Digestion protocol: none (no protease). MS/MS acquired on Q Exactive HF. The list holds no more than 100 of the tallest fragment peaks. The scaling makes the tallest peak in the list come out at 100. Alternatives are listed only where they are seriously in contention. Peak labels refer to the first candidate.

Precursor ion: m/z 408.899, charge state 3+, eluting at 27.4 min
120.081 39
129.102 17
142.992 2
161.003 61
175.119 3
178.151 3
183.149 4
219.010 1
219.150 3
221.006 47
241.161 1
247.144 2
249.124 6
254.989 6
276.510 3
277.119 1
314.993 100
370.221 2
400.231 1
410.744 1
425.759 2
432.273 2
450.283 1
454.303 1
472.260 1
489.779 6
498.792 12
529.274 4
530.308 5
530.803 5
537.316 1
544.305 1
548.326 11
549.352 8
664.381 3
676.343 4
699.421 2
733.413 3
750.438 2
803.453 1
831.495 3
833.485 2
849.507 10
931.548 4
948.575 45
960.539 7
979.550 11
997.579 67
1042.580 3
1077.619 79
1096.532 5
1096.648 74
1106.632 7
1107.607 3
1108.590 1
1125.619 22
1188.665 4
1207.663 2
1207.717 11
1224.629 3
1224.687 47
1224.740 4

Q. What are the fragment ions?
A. 549.352 (y4), 664.381 (y5), 410.744 (y6^2+), 948.575 (y7), 1077.619 (y8), 277.119 (b2), 676.343 (b5), 1107.607 (b8), 803.453 (y6-NH3), 931.548 (y7-NH3), 530.308 (y8-H2O^2+), 530.803 (y8-NH3^2+), 249.124 (a2), 1224.687 (p), 400.231 (internal KRD), 432.273 (internal FRK), 529.274 (internal EKRD), 120.081 (immonium F)

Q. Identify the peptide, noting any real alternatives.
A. FEKRDFRKV 0.99

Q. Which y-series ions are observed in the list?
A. y4, y5, y6, y7 and y8.

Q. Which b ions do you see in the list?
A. b2, b5 and b8.

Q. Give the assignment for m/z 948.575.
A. The peak at m/z 948.575 comes from y7, that is, the last 7 residues (KRDFRKV), charge 1+.